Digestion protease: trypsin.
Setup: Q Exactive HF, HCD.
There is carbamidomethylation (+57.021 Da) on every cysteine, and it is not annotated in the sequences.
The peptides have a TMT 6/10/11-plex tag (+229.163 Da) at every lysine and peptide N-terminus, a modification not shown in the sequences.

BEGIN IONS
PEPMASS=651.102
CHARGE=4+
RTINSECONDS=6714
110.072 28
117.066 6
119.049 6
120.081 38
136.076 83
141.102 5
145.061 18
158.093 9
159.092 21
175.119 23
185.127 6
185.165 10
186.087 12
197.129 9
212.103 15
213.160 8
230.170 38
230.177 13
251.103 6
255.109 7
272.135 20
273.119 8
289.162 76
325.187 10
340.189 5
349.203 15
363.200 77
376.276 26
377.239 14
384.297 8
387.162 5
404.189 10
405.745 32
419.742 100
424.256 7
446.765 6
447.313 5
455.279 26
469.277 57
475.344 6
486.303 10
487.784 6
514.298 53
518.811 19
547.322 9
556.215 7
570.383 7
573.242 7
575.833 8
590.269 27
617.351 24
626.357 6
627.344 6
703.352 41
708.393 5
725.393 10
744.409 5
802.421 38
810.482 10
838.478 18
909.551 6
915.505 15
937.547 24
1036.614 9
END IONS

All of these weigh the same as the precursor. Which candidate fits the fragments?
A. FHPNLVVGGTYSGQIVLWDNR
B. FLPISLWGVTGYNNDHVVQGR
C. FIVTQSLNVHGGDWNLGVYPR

FHPNLVVGGTYSGQIVLWDNR, candidate A.

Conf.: 0.99
Peaks accounted for: 110.072 [imm. H], 117.066 [int SG-CO], 120.081 [imm. F], 136.076 [imm. Y], 145.061 [int SG], 158.093 [y1-NH3], 159.092 [imm. W], 175.119 [y1], 185.165 [int LV-CO], 186.087 [int GQ], 212.103 [int PN], 213.160 [int LV], 230.170 [whole tag], 251.103 [int YS], 255.109 [int SGQ-H2O], 272.135 [y2-NH3], 273.119 [int SGQ], 289.162 [y2], 325.187 [int PNL], 363.200 [b4^2+], 377.239 [b1], 387.162 [y3-NH3], 404.189 [y3], 419.742 [b5^2+], 424.256 [int PNLV], 469.277 [b6^2+], 486.303 [a2], 514.298 [b2], 518.811 [b7^2+], 547.322 [b8^2+], 573.242 [y4-NH3], 575.833 [b9^2+], 590.269 [y4], 617.351 [b10-H2O^2+], 626.357 [b10^2+], 703.352 [y5], 725.393 [b4], 802.421 [y6], 810.482 [a5], 838.478 [b5], 909.551 [a6], 915.505 [y7], 937.547 [b6], 1036.614 [b7]